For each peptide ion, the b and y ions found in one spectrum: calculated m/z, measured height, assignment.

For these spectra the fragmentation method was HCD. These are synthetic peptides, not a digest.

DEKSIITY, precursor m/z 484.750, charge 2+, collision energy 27
BEGIN PEAKS
182.08 1000 = y1
245.08 60 = b2
283.13 930 = y2
373.17 60 = b3
394.21 100 = b7 2+
396.21 20 = y3
460.20 80 = b4
573.29 320 = b5
686.37 490 = b6
724.42 110 = y6
787.42 230 = b7
END PEAKS

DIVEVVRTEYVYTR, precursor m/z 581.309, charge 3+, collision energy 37
BEGIN PEAKS
175.12 240 = y1
229.12 570 = b2
276.17 40 = y2
328.19 100 = b3
439.23 80 = y3
457.23 20 = b4
538.30 60 = y4
544.28 50 = y8 2+
593.81 150 = y9 2+
643.35 470 = y10 2+
701.36 130 = y5
707.87 720 = y11 2+
757.40 1000 = y12 2+
830.40 60 = y6
931.45 160 = y7
END PEAKS

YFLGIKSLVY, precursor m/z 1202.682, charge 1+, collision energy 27
BEGIN PEAKS
311.14 80 = b2
424.22 70 = b3
481.24 410 = b4
594.33 290 = b5
609.36 360 = y5
722.42 160 = b6
779.47 100 = y7
809.46 420 = b7
892.55 110 = y8
922.54 560 = b8
1021.61 1000 = b9
1039.62 30 = y9
END PEAKS